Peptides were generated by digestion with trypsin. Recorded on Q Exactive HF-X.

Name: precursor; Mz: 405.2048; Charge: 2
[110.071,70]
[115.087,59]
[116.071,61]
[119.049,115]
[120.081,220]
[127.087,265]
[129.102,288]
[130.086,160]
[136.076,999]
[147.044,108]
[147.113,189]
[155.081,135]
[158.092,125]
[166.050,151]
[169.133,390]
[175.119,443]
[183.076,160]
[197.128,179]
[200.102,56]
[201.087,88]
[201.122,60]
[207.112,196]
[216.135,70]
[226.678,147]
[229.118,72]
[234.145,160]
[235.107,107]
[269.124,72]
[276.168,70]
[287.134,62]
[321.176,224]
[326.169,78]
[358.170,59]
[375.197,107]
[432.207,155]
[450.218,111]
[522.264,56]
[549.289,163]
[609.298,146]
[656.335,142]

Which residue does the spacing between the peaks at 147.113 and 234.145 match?
gap=87.032; residue=serine (S); residue mass=87.032

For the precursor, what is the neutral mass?
In daltons, 808.395, from (m/z − 1.00728) × 2.

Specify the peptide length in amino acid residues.
The peptide is 7 residues long.

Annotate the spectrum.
{"Y immonium": 136.076, "y1-H2O": 129.102, "y3": 321.176, "y1": 147.113, "y5": 549.289, "y2": 234.145, "y1-NH3": 130.086, "y4-H2O": 432.207, "y4": 450.218, "internal PVE": 326.169, "y2-H2O": 216.135}

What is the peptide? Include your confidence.
YPVESSK (99%)

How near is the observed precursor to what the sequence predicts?
Compared with the calculated m/z (405.2056), the error amounts to -2.0 ppm.